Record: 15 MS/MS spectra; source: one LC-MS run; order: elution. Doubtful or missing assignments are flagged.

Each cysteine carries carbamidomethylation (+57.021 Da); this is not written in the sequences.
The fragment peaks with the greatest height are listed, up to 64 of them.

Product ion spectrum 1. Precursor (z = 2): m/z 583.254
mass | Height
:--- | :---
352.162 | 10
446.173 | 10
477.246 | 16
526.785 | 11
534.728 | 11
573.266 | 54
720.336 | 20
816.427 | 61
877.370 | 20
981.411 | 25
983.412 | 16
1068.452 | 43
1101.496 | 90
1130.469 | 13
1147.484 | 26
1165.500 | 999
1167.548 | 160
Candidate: PSNM(ox)FGPEDR
Conf.: 90%
Alternatives: -
Elemental formula: C48H72N14O18S; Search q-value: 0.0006
Marked peaks: y6-NH3^2 = 352.162 | b4 = 446.173 | y9^2 = 534.728 | y5 = 573.266 | y6 = 720.336 | y8 = 981.411 | y9 = 1068.452 | precursor = 1165.500

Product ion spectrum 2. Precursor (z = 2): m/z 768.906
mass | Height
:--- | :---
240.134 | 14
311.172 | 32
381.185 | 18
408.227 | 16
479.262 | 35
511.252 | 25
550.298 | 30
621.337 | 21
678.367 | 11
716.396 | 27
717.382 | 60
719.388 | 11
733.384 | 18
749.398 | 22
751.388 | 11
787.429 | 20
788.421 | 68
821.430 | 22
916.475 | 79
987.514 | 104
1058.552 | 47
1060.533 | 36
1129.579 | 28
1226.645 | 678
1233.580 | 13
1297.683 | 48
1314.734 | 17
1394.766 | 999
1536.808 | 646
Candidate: AAPAPAAAQAPAQ(deam)TTAK
Conf.: 70%
Alternatives: AAPAPAAAQ(deam)APAQTTAK (15%)
Localization is not certain.
Marked peaks (first sequence): b3 = 240.134 | b4 = 311.172 | b5 = 408.227 | b6 = 479.262 | b7 = 550.298 | b8 = 621.337 | y7 = 717.382 | y16^2 = 733.384 | b9 = 749.398 | y8 = 788.421 | y9 = 916.475 | y10 = 987.514 | y11 = 1058.552 | y12 = 1129.579 | y13 = 1226.645 | y14 = 1297.683 | precursor = 1536.808

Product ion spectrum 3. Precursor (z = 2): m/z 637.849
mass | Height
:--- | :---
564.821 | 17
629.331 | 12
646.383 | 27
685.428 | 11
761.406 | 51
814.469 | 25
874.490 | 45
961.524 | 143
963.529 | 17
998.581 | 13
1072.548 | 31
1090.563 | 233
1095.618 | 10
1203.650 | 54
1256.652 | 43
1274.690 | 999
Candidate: ALESLDVKK(me)EE
Conf.: 25%
Alternatives: ALESLDVK(me)KEE (25%); ALESLDVKKEE(me) (20%); ALESLDVKKE(me)E (10%)
Localization is not certain.
Marked peaks (first sequence): precursor-NH3^2 = 629.331 | y5 = 646.383 | y6 = 761.406 | y7 = 874.490 | y8 = 961.524 | b9 = 998.581 | y9-H2O = 1072.548 | y9 = 1090.563 | y10 = 1203.650 | precursor = 1274.690

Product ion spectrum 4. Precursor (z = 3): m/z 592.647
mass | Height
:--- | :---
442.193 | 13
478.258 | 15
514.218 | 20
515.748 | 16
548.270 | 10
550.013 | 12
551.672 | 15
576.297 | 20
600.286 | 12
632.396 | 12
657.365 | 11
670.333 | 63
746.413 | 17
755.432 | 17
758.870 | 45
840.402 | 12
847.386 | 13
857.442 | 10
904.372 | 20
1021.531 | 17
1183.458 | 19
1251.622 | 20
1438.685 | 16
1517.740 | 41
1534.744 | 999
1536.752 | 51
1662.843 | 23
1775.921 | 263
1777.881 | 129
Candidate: LKPDATEFQDQDKLK
Conf.: 90%
Alternatives: -
Elemental formula: C78H126N20O27; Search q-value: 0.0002
Marked peaks: internal-PDATE = 514.218 | y6 = 746.413 | b13^2 = 758.870 | y7-NH3 = 857.442 | y8 = 1021.531 | y10 = 1251.622 | y13-NH3 = 1517.740 | y13 = 1534.744 | y14 = 1662.843 | precursor = 1775.921

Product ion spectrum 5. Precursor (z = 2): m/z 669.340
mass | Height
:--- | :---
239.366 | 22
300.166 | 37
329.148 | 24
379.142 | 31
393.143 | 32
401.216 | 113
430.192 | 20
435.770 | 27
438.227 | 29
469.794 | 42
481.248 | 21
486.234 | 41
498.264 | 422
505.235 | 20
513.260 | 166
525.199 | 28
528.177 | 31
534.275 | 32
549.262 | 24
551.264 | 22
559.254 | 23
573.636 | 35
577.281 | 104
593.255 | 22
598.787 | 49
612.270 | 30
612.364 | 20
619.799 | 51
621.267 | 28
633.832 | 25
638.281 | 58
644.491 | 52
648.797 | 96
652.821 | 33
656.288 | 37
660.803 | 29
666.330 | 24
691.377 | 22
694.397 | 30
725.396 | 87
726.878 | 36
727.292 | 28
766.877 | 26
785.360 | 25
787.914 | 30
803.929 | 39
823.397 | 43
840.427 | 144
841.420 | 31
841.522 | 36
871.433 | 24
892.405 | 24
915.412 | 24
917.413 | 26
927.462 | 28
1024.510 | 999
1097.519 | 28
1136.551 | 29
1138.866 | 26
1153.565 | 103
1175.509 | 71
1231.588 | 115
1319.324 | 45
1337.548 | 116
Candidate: ALEPSDNLPPER
Conf.: 99%
Alternatives: -
Elemental formula: C57H92N16O21; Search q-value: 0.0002
Marked peaks: y3 = 401.216 | y4-NH3 = 481.248 | b5 = 498.264 | y10^2 = 577.281 | y11^2 = 633.832 | y6 = 725.396 | b8-NH3 = 823.397 | y7 = 840.427 | y8 = 927.462 | y9 = 1024.510 | y10-NH3 = 1136.551 | y10 = 1153.565

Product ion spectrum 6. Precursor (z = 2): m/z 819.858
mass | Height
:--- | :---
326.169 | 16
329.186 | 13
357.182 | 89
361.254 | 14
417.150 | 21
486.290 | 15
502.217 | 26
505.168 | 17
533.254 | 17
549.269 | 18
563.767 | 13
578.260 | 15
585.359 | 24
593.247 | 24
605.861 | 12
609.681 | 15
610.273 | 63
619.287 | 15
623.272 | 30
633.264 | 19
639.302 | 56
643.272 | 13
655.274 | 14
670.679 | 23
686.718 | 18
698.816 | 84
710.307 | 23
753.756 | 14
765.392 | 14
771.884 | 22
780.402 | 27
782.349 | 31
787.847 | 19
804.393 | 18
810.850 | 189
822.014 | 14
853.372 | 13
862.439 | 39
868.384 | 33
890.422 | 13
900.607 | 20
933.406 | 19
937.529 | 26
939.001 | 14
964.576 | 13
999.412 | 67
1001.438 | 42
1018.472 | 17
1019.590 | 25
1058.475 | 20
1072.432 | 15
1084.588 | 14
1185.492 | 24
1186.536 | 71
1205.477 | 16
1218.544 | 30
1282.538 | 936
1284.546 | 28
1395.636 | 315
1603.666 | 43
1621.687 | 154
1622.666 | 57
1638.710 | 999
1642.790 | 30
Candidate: QDLPN(deam)AMSAAEM(ox)TDK
Conf.: 60%
Alternatives: -
Marked peaks: a3 = 329.186 | b3 = 357.182 | y11^2 = 593.247 | b6-NH3 = 623.272 | y12-NH3^2 = 633.264 | y6 = 710.307 | precursor-H2O^2 = 810.850 | y8 = 868.384 | y9 = 999.412 | y11 = 1185.492 | y12-CH4SO = 1218.544 | y12 = 1282.538 | y13 = 1395.636 | precursor = 1638.710

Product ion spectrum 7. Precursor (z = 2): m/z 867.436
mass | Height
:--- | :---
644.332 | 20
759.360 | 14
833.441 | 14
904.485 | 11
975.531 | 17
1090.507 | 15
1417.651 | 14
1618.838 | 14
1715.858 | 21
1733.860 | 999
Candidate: DKTDALDAAGN(deam)TTAAIGK
Conf.: 80%
Alternatives: -
Marked peaks: b6 = 644.332 | b7 = 759.360 | y9 = 833.441 | y10 = 904.485 | y11 = 975.531 | b15 = 1417.651 | y17 = 1618.838 | precursor = 1733.860

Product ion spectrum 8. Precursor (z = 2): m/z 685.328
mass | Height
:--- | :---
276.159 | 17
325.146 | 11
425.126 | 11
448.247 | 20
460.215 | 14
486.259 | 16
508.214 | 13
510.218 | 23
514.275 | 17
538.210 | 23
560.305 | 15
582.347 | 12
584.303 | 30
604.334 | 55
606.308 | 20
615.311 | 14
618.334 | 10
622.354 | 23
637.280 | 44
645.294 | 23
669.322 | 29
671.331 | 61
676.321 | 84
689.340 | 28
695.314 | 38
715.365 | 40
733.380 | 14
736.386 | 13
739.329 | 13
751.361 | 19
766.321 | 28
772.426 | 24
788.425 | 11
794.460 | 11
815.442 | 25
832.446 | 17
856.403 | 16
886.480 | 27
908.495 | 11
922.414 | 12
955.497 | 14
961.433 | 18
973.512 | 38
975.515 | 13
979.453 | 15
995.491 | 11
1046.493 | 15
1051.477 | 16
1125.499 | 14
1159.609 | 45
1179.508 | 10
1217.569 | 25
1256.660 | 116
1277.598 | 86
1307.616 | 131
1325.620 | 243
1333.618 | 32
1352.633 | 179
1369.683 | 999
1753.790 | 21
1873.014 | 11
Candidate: SPSELVEGVTAEK plus an aluminium ion in place of three protons (+23.958 Da), site not determined
Conf.: 40%
Alternatives: -
Marked peaks: y2 = 276.159 | b4 = 425.126 | y4 = 448.247 | a5 = 510.218 | b5 = 538.210 | y6 = 604.334 | b6 = 637.280 | precursor-H2O^2 = 676.321 | y7-H2O = 715.365 | y7 = 733.380 | b7 = 766.321 | y8 = 832.446 | b9 = 922.414

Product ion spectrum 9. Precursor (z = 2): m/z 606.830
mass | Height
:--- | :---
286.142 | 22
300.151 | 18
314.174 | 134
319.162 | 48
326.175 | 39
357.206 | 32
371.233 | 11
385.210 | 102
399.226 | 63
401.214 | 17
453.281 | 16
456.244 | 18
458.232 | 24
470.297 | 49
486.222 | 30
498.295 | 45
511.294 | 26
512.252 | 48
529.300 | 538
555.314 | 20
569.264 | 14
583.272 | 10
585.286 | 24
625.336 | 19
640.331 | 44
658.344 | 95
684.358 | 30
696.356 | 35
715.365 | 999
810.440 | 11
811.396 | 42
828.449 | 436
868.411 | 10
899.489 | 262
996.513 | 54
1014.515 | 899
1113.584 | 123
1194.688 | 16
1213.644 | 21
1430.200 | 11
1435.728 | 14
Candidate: VVDALGQ(deam)PIDGK
Conf.: 99%
Alternatives: -
Elemental formula: C53H89N13O19; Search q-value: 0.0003
Marked peaks: internal-VDA = 286.142 | b3 = 314.174 | y3 = 319.162 | internal-PID = 326.175 | b4 = 385.210 | internal-VDAL = 399.226 | a5 = 470.297 | b5 = 498.295 | y5-H2O = 511.294 | y5 = 529.300 | b6 = 555.314 | y6-H2O = 640.331 | y6 = 658.344 | b7 = 684.358 | y7 = 715.365 | y8-H2O = 810.440 | y8 = 828.449 | y9 = 899.489 | y10-H2O = 996.513 | y10 = 1014.515 | y11 = 1113.584

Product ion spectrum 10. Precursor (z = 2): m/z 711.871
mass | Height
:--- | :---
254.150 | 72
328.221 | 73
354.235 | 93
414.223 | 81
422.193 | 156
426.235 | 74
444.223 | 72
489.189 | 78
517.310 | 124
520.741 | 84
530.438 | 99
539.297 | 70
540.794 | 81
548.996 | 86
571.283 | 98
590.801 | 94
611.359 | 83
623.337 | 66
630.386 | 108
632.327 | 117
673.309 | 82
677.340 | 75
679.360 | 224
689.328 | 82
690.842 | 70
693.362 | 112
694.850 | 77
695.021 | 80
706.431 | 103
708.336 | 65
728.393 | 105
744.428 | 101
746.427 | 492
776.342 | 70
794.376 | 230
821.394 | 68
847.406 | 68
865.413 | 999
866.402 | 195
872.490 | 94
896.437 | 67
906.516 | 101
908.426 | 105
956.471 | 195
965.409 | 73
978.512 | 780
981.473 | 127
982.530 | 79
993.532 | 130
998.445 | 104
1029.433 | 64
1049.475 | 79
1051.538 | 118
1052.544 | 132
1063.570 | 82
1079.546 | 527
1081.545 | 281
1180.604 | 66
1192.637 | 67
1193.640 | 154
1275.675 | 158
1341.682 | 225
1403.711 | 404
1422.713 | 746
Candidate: AGTLTIADTGVGMSK at M+1
Conf.: 90%
Alternatives: -
Elemental formula: C59H104N16O22S; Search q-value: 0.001
Marked peaks: b5-H2O = 426.235 | y8 = 794.376 | y9-H2O = 847.406 | y9 = 865.413 | b11-H2O = 982.530 | y11 = 1079.546 | y12 = 1192.637 | y12 M+1 = 1193.640 | y13-H2O = 1275.675

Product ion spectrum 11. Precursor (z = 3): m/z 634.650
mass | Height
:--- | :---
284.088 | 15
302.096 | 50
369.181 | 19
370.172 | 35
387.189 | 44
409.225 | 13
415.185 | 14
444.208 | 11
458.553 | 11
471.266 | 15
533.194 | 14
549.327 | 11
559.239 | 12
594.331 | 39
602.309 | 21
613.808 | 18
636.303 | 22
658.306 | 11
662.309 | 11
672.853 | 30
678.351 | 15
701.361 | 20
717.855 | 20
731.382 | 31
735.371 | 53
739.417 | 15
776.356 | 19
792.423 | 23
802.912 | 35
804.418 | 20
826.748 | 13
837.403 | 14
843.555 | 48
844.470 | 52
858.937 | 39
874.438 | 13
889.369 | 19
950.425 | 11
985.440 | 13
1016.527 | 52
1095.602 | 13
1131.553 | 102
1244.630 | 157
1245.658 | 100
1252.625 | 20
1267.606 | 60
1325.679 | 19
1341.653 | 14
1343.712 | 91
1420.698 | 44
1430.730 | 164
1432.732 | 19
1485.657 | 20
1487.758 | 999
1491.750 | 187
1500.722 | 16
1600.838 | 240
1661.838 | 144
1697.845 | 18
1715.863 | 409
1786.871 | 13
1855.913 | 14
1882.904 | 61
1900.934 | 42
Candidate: GEDLGSVLDGDLHGDFKK
Conf.: 99%
Alternatives: -
Elemental formula: C82H128N22O30; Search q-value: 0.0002
Marked peaks: b3-H2O = 284.088 | b3 = 302.096 | a4 = 387.189 | b4 = 415.185 | b6 = 559.239 | y5 = 594.331 | y11-H2O^2 = 613.808 | b7 = 658.306 | y6 = 731.382 | y14-H2O^2 = 735.371 | y7 = 844.470 | y9 = 1016.527 | y10 = 1131.553 | y11 = 1244.630 | y12-H2O = 1325.679 | y12 = 1343.712 | y13 = 1430.730 | y14 = 1487.758 | y15 = 1600.838 | y16-H2O = 1697.845 | y16 = 1715.863

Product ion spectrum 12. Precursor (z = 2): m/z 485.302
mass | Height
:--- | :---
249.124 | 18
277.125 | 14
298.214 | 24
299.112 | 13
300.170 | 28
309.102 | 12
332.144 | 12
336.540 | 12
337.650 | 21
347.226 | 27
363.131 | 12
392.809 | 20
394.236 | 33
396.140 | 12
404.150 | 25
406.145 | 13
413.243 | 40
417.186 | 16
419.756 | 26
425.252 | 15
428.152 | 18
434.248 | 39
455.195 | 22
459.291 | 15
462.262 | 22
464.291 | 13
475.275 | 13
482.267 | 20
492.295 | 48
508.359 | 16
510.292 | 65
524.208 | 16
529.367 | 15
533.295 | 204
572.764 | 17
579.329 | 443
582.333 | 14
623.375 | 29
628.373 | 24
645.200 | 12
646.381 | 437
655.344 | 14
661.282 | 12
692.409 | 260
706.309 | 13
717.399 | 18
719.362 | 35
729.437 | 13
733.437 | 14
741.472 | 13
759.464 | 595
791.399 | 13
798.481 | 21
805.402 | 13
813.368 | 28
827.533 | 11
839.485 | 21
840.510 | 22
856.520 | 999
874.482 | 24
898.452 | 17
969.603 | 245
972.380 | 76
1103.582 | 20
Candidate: IPLIADISK
Conf.: 99%
Alternatives: -
Elemental formula: C45H80N10O13; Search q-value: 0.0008
Marked peaks: internal-LIA = 298.214 | y3 = 347.226 | internal-LIAD = 413.243 | y8-H2O^2 = 419.756 | y4 = 462.262 | b5 = 508.359 | internal-PLIAD = 510.292 | y5 = 533.295 | b6 = 623.375 | y6-H2O = 628.373 | y6 = 646.381 | y7 = 759.464 | y8-NH3 = 839.485 | y8 = 856.520 | precursor = 969.603

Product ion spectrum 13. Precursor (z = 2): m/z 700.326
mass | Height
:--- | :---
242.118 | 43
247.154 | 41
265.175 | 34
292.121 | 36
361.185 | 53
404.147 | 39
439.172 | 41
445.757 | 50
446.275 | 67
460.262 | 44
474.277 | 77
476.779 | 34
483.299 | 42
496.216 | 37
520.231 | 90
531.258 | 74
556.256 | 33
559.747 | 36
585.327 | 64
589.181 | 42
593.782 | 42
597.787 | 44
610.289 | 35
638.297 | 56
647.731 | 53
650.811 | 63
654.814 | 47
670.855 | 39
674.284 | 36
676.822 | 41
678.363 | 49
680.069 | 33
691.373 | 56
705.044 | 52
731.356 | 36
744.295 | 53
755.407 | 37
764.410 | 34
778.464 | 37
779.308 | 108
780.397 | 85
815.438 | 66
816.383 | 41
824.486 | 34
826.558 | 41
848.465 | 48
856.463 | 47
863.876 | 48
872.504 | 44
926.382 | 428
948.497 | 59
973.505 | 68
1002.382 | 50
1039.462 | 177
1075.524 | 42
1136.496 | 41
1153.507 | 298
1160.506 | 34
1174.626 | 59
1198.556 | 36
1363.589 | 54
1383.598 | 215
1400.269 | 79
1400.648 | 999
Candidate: VFNLFDDDQ(deam)TGK
Conf.: 55%
Alternatives: -
Marked peaks: b3 = 361.185 | a4 = 446.275 | b4 = 474.277 | y9^2 = 520.231 | y7 = 779.308 | y8 = 926.382 | y9 = 1039.462 | y10-NH3 = 1136.496 | y10 = 1153.507

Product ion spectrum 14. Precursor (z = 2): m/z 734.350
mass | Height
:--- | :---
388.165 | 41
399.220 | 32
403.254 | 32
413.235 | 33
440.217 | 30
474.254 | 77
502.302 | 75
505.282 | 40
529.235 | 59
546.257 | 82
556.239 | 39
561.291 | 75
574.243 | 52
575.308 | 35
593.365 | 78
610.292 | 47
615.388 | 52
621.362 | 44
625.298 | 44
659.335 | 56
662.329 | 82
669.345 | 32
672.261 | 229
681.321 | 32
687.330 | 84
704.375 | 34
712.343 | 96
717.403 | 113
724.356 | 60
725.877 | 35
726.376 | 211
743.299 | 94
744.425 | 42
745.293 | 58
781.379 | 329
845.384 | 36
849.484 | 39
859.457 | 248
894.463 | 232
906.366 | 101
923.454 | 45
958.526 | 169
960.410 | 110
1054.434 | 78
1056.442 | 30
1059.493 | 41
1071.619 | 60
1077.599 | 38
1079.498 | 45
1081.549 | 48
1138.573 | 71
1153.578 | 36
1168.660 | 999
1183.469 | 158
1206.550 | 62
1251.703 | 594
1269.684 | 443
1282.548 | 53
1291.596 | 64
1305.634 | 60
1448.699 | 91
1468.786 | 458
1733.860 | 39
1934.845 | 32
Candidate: SGWGWLGYSPETK
Conf.: 99%
Alternatives: -
Elemental formula: C69H94N16O20; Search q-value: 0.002
Marked peaks: b4 = 388.165 | y4 = 474.254 | b5-H2O = 556.239 | y5 = 561.291 | b5 = 574.243 | a6 = 659.335 | y11^2 = 662.329 | b6 = 687.330 | y6 = 724.356 | y7 = 781.379 | y8 = 894.463 | y11-H2O = 1305.634

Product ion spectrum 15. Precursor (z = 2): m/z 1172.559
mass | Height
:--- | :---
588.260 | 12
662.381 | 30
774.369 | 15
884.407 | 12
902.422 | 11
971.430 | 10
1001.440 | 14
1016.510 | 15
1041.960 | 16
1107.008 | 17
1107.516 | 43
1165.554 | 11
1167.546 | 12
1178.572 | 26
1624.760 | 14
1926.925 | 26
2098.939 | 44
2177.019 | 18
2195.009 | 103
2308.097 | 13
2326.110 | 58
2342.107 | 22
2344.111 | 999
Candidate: KADDSASVQLYSDAACTSAGTLL
Conf.: 90%
Alternatives: -
Elemental formula: C97H158N26O39S; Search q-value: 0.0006
Marked peaks: b6 = 588.260 | y7 = 662.381 | b8 = 774.369 | b9-H2O = 884.407 | b9 = 902.422 | b19^2 = 971.430 | b21-NH3^2 = 1041.960 | b22^2 = 1107.008 | b22^2 M+1 = 1107.516 | b11 = 1178.572 | b22-H2O = 2195.009 | precursor = 2344.111

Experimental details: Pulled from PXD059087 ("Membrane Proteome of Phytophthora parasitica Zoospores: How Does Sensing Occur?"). The sample derives from Phytophthora nicotianae. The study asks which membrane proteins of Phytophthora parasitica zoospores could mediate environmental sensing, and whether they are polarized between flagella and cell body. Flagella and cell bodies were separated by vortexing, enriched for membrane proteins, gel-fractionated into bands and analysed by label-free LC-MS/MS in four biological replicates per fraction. The sample: material: zoospore flagella membrane fraction; time: zoospore stage; medium: V8 liquid medium, then 2% water agar for 7 days, zoospores released in water; extract: membrane-enriched (Mem-PER), SDS-PAGE gel band in-gel tryptic digest. Proteins were cut into peptides with trypsin. Tandem mass spectra were obtained on timsTOF Pro.